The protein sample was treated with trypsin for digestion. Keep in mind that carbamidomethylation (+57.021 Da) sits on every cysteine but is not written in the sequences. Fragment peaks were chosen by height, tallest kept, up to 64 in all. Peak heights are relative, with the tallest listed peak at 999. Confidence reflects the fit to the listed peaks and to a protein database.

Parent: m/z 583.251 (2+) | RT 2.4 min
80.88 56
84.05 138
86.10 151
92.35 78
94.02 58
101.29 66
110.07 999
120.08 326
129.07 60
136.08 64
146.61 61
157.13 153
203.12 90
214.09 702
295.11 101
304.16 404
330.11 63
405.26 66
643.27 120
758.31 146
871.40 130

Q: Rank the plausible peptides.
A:
#1 FM(+15.99)IDSHDER [near certain]

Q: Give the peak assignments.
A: 84.05 -> immonium E-H2O, 86.10 -> immonium L/I, 110.07 -> immonium H, 120.08 -> immonium F, 295.11 -> b2, 304.16 -> y2, 643.27 -> y5, 758.31 -> y6, 871.40 -> y7

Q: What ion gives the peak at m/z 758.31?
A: Ion: y6. m/z: 758.31. Corresponds to the last 6 residues (DSHDER), charge 1+.

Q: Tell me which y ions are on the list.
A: y2, y5, y6 and y7.

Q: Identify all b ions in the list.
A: b2.